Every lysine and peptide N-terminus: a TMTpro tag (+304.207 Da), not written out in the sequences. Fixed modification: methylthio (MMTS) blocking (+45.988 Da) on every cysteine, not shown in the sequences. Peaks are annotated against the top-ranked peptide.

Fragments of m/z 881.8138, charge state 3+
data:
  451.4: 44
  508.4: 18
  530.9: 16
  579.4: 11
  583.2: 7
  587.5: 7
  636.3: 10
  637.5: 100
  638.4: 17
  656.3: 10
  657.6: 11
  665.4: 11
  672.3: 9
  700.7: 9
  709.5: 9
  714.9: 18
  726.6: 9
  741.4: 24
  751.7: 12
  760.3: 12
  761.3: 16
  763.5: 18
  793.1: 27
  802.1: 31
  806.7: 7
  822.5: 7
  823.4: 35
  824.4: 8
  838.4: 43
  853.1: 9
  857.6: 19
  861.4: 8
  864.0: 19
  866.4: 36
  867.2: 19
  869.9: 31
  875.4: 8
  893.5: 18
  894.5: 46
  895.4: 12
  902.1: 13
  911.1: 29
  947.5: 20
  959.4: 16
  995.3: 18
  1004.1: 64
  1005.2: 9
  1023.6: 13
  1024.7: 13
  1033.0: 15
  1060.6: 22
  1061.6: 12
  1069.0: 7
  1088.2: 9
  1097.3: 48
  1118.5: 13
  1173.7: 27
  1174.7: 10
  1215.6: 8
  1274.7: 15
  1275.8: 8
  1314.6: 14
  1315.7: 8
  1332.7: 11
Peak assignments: y1 = 451.4, y2 = 637.5, y4 = 823.4, y5 = 894.5, y6 = 1023.6, b5 = 947.5, b6 = 1060.6, b7 = 1173.7, b7^2+ = 587.5, b8 = 1274.7, b11^2+ = 760.3, b13^2+ = 875.4, b14^2+ = 911.1, b16^2+ = 1004.1, b17^2+ = 1097.3, b12-H2O^2+ = 802.1, b13-H2O^2+ = 866.4, b14-H2O^2+ = 902.1, b17-H2O^2+ = 1088.2, y2 M+1 = 638.4, y4 M+1 = 824.4, y5 M+1 = 895.4, b6 M+1 = 1061.6, b7 M+1 = 1174.7, b8 M+1 = 1275.8
Possible sequences:
1. INTQWLLTSGTTEAN[+0.9840]AWK [75%]
2. anything else [25%]
Precursor neutral mass: 2642.420 Da

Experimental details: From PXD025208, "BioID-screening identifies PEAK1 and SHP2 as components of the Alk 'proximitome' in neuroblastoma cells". Sample origin: Homo sapiens. Recorded for this sample: strain: neuroblastoma cell line expressing inducible ALK-BirA*; material: cells; extract: streptavidin pull-down of biotinylated proteins. The digestion used trypsin. Run on Orbitrap Fusion Lumos, fragmented with CID. Fragments were measured at unit resolution, so match them within 0.5 m/z.